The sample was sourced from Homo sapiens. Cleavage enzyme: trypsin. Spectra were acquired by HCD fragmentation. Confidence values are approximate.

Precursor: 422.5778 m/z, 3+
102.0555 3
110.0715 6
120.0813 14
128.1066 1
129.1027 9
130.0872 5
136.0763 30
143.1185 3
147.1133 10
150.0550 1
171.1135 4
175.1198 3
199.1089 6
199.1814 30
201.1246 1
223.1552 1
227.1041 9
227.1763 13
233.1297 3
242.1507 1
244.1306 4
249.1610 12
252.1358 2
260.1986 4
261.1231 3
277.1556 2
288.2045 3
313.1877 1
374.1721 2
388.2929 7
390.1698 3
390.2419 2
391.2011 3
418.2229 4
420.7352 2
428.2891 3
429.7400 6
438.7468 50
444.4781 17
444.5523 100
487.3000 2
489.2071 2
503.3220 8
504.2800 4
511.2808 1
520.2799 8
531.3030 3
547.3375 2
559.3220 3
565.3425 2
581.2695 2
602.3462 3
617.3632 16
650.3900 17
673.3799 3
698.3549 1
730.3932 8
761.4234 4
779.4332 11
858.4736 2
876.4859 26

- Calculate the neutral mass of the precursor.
  Take the m/z, subtract 1.00728, multiply what remains by 3, and you get 1264.712 Da.

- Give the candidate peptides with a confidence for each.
  ILYPEFN[Deamidated]KLK
P(correct): 99%
Other candidates: none

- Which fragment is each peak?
  y1 (147.1133), y2 (260.1986), y3 (388.2929), y4 (503.3220), y5 (650.3900), y6 (779.4332), y7 (876.4859), y7++ (438.7468), y8++ (520.2799), b2 (227.1763), b3 (390.2419), y1-H2O (129.1027), y1-NH3 (130.0872), y6-H2O (761.4234), y7-H2O (858.4736), y7-H2O++ (429.7400), a2 (199.1814), internal-PE-CO (199.1089), internal-PE (227.1041), internal-YP-CO (233.1297), internal-N[Deamidated]K (244.1306), internal-LY-CO (249.1610), internal-YP (261.1231), internal-LY (277.1556), internal-PEF (374.1721), internal-YPE (390.1698), internal-FN[Deamidated]K (391.2011), internal-FN[Deamidated]KL (504.2800), imm(E) (102.0555), imm(F) (120.0813), imm(Y) (136.0763)

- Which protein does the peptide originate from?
  Oviduct-specific glycoprotein (OVGP1, Q12889), residues 76 to 85.

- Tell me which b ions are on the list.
  b2 and b3.

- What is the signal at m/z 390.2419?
  Peak at m/z 390.2419, assigned b3: the first 3 residues (ILY), charge 1+.

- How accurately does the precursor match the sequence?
  The calculated m/z comes out at 422.5762, for an error of +3.8 ppm.